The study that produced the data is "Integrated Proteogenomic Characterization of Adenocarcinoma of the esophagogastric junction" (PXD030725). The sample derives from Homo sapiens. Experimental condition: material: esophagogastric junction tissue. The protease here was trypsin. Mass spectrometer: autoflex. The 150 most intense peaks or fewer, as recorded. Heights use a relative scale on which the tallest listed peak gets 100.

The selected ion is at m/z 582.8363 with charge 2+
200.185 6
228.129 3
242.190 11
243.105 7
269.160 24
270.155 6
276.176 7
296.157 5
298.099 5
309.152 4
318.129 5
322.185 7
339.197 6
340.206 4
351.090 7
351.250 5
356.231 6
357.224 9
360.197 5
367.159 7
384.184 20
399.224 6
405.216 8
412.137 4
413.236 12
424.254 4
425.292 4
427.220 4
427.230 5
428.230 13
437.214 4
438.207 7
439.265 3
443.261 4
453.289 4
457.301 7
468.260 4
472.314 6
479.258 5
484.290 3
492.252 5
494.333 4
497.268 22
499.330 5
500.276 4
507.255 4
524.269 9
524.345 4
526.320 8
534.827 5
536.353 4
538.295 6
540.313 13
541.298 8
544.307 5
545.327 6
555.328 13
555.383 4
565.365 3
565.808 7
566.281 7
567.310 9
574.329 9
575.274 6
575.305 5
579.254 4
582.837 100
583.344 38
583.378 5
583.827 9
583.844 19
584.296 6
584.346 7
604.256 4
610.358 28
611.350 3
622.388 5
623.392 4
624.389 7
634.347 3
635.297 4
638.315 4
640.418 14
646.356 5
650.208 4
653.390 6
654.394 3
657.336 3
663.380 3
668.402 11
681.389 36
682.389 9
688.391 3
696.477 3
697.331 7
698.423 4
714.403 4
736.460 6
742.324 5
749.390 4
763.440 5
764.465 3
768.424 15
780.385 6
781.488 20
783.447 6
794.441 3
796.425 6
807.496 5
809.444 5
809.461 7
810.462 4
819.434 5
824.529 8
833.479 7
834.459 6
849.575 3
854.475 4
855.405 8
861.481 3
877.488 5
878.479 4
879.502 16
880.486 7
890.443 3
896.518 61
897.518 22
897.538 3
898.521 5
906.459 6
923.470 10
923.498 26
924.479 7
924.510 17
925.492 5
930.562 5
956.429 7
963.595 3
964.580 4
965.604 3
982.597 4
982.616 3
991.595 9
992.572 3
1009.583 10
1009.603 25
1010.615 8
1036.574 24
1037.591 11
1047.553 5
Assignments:
- 269.16: y2 +LH
- 384.18: y3 +D
- 497.27: y4 +L
- 610.36: y5 +L
- 681.39: y6 +A
- 809.44: y7 +Q
- 923.50: y8 +N
- 1036.57: y9 +L
- 242.19: b2 +KL
- 356.23: b3 +N
- 484.29: b4 +Q
- 555.33: b5 +A
- 668.40: b6 +L
- 781.49: b7 +L
- 896.52: b8 +D
- 1009.60: b9 +L
- 479.26: y4-H2O
- 663.38: y6-H2O
- 906.46: y8-NH3
- 339.20: b3-NH3
- 538.30: b5-NH3
- 764.47: b7-NH3
- 879.50: b8-NH3
- 991.60: b9-H2O
- 992.57: b9-NH3
- 574.33: parent-NH3^2+
- 582.84: parent^2+
- 413.24: internal-ALLD
- 427.23: internal-LNQA
- 682.39: y6 13C
- 897.52: b8 13C
- 898.52: b8 13C2
First choice: KLNQALLDLH
Confidence in the match: 0.99
Molecular formula: C52H89N15O15; Monoisotopic mass: 1163.6663 Da; Precursor mass error: -7.0 ppm; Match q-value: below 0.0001; Taxon: Homo sapiens; Precursor neutral mass: 1163.658 Da; Specificity: one end was not made by the enzyme; Stretches of unproven order: none